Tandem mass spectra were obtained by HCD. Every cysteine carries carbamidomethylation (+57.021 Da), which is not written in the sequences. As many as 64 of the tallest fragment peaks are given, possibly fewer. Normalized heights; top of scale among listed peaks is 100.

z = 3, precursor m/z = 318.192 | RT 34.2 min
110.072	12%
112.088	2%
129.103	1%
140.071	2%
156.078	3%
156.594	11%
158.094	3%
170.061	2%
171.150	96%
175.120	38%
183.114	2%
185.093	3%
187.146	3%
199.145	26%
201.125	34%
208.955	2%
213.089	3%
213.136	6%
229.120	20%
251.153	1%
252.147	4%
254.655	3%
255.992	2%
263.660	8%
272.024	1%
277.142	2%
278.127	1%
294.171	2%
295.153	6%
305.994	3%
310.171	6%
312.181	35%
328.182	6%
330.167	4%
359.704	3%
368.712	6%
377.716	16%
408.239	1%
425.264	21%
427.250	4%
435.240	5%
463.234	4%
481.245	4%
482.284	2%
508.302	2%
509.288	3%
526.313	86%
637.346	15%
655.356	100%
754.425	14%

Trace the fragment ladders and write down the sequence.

With m/z 318.192 and charge 3+, the precursor has a neutral mass of 951.554 Da.

y ions read from the C-terminal end; the starting point is water plus a proton (19.018):
y1 175.120: +156.102 = R
y2 312.181: +137.061 = H
y3 425.264: +113.083 = L/I
y4 526.313: +101.049 = T
y5 655.356: +129.043 = E
y6 754.425: +99.069 = V
Whole peptide (MH+) minus the last y ion: 198.14 = possibly V + V

The steps fix [gap 198.14]VETLHR, where a mass stands for residues that they leave open. Mass does not tell L from I, so L stands for either.

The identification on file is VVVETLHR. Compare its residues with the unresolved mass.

198.14 Da is VV, whose residues add up to 198.137.
The whole peptide comes to 951.550 Da, against 951.554 measured.

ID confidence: 99%
What each peak is:
110.072: immonium H
112.088: immonium R-NH3
156.594: y2++
158.094: y1-NH3
171.150: a2
175.120: y1
199.145: b2
201.125: int(VE-CO)
213.136: y3++
229.120: int(VE)
251.153: int(LH)
252.147: y6+++
254.655: y4-H2O++
263.660: y4++
294.171: y2-H2O
295.153: y2-NH3
312.181: y2
328.182: y5++
330.167: int(VET)
368.712: y6-H2O++
377.716: y6++
408.239: y3-NH3
425.264: y3
481.245: int(ETLH)
508.302: y4-H2O
509.288: y4-NH3
526.313: y4
637.346: y5-H2O
655.356: y5
754.425: y6